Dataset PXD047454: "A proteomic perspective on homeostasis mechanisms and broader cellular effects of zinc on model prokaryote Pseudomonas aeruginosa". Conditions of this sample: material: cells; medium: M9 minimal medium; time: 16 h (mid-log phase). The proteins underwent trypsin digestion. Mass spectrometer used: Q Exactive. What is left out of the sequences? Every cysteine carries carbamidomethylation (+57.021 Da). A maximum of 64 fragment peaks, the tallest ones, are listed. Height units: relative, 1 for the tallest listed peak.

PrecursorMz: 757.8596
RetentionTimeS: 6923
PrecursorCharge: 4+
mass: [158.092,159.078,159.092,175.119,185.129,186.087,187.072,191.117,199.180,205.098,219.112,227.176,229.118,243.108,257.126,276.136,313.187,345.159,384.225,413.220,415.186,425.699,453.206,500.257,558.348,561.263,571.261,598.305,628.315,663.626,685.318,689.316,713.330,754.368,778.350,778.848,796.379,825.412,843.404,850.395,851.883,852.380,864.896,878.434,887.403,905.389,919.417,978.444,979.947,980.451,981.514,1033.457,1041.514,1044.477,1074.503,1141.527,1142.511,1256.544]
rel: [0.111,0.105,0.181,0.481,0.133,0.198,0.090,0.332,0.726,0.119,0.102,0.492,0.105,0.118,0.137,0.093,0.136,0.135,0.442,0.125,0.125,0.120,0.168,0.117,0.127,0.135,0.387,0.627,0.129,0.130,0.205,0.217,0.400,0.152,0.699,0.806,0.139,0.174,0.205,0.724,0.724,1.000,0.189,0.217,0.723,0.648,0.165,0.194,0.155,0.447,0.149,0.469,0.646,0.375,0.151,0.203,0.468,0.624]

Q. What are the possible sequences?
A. LLSEGGGGTAVGANAAFGEIDYQHDGQTHR
Certainty: 0.99

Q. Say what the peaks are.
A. {"y1-NH3+": 158.092, "int(GT)": 159.078, "y1+": 175.119, "int(AN)": 186.087, "int(EG)": 187.072, "int(AF-CO)": 191.117, "a2+": 199.180, "int(FG)": 205.098, "int(AF)": 219.112, "b2+": 227.176, "int(ID)": 229.118, "int(GAN)": 243.108, "int(ANA)": 257.126, "int(AFG)": 276.136, "y3+": 413.220, "int(GEID)": 415.186, "y7++": 425.699, "y9++": 571.261, "y5+": 598.305, "y11++": 685.318, "y6+": 713.330, "b9-H2O+": 754.368, "y13++": 778.350, "y13++ isotope": 778.848, "b10-H2O+": 825.412, "y7+": 850.395, "y14++": 851.883, "y14++ isotope": 852.380, "y15++": 887.403, "y8+": 978.444, "y17++": 979.947, "b12-H2O+": 981.514, "y9+": 1141.527, "y10+": 1256.544}

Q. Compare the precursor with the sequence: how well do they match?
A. The theoretical m/z is 757.8590, which gives an error of +0.7 ppm.

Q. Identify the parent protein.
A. Aconitate hydratase A (acnA, Q9I3F5), residues 411 to 440.

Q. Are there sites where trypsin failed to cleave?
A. It has none.